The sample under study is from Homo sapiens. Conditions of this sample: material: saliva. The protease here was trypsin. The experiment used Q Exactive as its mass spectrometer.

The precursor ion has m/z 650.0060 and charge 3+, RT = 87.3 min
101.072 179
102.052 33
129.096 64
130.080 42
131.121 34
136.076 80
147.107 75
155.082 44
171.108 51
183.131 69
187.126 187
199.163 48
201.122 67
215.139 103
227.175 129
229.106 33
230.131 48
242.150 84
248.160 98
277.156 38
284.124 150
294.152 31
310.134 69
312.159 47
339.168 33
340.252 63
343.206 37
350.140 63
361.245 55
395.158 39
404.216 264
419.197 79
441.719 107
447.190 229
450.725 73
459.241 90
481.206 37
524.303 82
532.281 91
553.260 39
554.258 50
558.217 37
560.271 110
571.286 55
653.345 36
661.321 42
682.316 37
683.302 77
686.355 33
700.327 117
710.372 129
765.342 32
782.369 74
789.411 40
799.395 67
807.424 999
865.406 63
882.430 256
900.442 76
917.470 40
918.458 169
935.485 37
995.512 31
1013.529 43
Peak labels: 101.072 imm Q; 136.076 imm Y; 155.082 int PG; 201.122 int VT; 215.139 int TL; 242.150 int LQ; 248.160 y(2); 277.156 int YI; 284.124 int PGE; 361.245 y(3); 404.216 y(7) 2+; 447.190 int PGEY; 459.241 y(8)-H2O 2+; 524.303 y(4); 554.258 b(6)-NH3; 560.271 int PGEYI; 571.286 b(6); 653.345 y(5); 661.321 int PGEYIT; 682.316 b(7)-H2O; 683.302 b(7)-NH3; 700.327 b(7); 710.372 y(6); 782.369 b(8)-NH3; 789.411 y(7)-H2O; 799.395 b(8); 807.424 y(7); 882.430 b(9)-H2O; 900.442 b(9); 917.470 y(8)-H2O; 918.458 y(8)-NH3; 935.485 y(8); 995.512 b(10)-H2O; 1013.529 b(10)
ID: LGGNTQEVTLQPGEYITK (0.99)
Mods: none
Elemental formula: C85H138N22O30
Calculated monoisotopic mass: 1946.9949 Da
Precursor mass error: +0.6 ppm
Intensity explained: 69%
Bond coverage: 11 of 17
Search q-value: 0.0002
Species: Homo sapiens
Observed mass: 1946.996 Da
Termini: one end was not made by the enzyme
Order not fixed by the main ion series: L1-Q6, T17-K18